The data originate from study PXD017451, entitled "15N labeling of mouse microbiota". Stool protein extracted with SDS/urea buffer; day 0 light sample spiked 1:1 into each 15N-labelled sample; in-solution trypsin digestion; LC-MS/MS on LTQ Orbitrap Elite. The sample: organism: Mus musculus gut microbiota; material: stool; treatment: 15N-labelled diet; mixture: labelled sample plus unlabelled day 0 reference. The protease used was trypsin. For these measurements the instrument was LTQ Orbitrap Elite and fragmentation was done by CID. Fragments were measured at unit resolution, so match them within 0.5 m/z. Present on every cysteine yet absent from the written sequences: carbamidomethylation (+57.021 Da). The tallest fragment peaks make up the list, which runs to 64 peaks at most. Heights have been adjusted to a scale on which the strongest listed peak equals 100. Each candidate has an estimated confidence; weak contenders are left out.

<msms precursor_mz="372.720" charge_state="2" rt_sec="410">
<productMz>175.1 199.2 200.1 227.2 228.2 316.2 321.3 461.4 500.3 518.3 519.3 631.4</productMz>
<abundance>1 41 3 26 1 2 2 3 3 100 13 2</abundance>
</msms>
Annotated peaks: y1 175.1 | y4 461.4 | y5 518.3 | b2 227.2 | y5-H2O 500.3 | a2 199.2 | y5 M+1 519.3
What it could be: {"LIGSAQR": "99%"}
Formula: C31H57N11O10
Theoretical neutral mass: 743.4290 Da
Bonds covered: 3 of 6
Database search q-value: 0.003
Neutral mass: 743.425 Da
Order taken from the database: S4-Q6